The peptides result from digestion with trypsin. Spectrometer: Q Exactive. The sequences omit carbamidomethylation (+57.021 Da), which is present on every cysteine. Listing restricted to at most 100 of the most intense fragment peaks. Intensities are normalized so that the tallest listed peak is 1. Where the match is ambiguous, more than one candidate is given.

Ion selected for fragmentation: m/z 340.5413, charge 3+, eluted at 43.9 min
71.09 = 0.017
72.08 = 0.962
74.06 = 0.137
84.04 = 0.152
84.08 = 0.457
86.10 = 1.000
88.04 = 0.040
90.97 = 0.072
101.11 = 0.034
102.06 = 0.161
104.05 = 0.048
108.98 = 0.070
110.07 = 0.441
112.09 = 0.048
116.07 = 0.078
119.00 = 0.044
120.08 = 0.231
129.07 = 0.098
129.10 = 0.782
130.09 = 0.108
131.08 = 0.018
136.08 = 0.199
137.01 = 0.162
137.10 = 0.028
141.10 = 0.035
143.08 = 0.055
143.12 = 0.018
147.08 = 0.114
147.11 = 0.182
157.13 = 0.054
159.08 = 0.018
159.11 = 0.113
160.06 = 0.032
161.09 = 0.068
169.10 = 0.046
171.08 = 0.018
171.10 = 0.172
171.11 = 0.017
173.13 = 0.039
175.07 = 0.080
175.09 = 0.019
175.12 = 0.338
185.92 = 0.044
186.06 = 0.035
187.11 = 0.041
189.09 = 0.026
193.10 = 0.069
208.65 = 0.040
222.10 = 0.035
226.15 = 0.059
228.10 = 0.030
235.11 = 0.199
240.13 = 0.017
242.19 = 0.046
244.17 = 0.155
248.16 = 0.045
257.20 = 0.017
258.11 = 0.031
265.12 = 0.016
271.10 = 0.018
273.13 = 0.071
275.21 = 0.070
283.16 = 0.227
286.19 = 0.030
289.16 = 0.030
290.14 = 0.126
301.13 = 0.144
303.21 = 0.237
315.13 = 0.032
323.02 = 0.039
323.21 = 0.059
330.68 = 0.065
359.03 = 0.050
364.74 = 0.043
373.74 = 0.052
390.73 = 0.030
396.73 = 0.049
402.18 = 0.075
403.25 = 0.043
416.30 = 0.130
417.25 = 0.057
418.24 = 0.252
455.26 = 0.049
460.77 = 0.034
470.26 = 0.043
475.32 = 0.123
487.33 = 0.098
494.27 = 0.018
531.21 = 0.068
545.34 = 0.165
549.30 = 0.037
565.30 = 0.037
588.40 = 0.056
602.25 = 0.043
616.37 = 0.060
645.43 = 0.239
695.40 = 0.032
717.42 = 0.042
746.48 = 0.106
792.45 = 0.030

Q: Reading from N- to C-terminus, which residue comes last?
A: Lysine (K)

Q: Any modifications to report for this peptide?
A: No, none.

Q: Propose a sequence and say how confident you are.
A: VSSTGLSLKK
Certainty: 0.99

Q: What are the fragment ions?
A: 86.10 -> imm(L/I), 72.08 -> imm(V), 129.10 -> y1-18, 84.08 -> imm(K-17), 645.43 -> y6, 147.11 -> y1, 74.06 -> y1^2+, 475.32 -> y4, 159.11 -> a2, 130.09 -> y1-17, 746.48 -> y7, 275.21 -> y2, 588.40 -> y5, 373.74 -> y7^2+, 169.10 -> b2-18, 364.74 -> y7-18^2+, 187.11 -> b2, 101.11 -> imm(K), 460.77 -> y9^2+, 257.20 -> y2-18
Further peaks fit a co-eluting peptide: HYTEAIKR/3 at m/z 339.85, with 175.12 -> y1, 301.13 -> b2, 303.21 -> y2, 402.18 -> b3, 416.30 -> y3, 487.33 -> y4, 602.25 -> b5, 616.37 -> y5